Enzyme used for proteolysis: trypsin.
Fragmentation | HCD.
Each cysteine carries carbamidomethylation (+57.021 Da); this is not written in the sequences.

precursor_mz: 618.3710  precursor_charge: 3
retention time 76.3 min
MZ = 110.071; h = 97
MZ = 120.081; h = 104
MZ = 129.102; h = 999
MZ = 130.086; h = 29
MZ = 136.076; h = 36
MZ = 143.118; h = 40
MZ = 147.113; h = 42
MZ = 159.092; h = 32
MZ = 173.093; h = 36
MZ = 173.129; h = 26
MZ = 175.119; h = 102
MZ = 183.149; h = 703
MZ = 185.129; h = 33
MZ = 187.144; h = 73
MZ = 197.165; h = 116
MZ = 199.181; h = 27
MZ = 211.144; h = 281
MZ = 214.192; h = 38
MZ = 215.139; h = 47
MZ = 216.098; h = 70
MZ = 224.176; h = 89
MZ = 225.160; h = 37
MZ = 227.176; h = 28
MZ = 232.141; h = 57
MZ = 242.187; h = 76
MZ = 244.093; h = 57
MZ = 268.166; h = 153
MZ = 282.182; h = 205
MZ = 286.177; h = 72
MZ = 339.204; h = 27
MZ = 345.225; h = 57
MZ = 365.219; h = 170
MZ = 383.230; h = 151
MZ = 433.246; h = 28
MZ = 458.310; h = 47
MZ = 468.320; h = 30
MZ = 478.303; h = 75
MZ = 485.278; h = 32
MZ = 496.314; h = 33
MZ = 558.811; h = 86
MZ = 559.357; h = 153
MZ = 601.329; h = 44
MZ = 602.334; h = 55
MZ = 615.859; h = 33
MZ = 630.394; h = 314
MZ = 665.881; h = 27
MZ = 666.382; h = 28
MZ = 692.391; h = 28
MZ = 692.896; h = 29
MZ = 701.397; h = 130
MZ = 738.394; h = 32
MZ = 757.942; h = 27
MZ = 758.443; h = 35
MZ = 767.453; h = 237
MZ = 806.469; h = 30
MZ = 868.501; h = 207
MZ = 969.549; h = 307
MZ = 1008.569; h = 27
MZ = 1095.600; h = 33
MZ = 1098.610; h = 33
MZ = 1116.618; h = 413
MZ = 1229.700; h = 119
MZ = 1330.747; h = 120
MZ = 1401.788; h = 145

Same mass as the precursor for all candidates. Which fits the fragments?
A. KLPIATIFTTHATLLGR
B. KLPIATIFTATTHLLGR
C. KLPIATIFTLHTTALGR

The answer is KLPIATIFTTHATLLGR, option A.

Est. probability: 99%
Assignments: 110.071 (immonium H); 120.081 (immonium F); 173.093 (int. AT); 175.119 (y1); 183.149 (int. LP-CO); 185.129 (int. IA); 187.144 (int. TI-CO); 199.181 (int. LL-CO); 211.144 (int. LP); 214.192 (a2); 215.139 (int. TI); 224.176 (b2-H2O); 225.160 (b2-NH3); 227.176 (int. LL); 232.141 (y2); 242.187 (b2); 268.166 (int. IAT-H2O); 282.182 (int. PIA); 286.177 (int. IAT); 345.225 (y3); 383.230 (int. PIAT); 433.246 (int. ATIF); 458.310 (y4); 485.278 (y9²⁺); 496.314 (int. PIATI); 558.811 (y10²⁺); 559.357 (y5); 630.394 (y6); 665.881 (y12²⁺); 666.382 (y12²⁺ M+1); 692.391 (y13-H2O²⁺); 692.896 (y13-H2O²⁺ M+1); 701.397 (y13²⁺); 757.942 (y14²⁺); 758.443 (y14²⁺ M+1); 767.453 (y7); 806.469 (y15²⁺); 868.501 (y8); 969.549 (y9); 1098.610 (y10-H2O); 1116.618 (y10); 1229.700 (y11); 1330.747 (y12); 1401.788 (y13)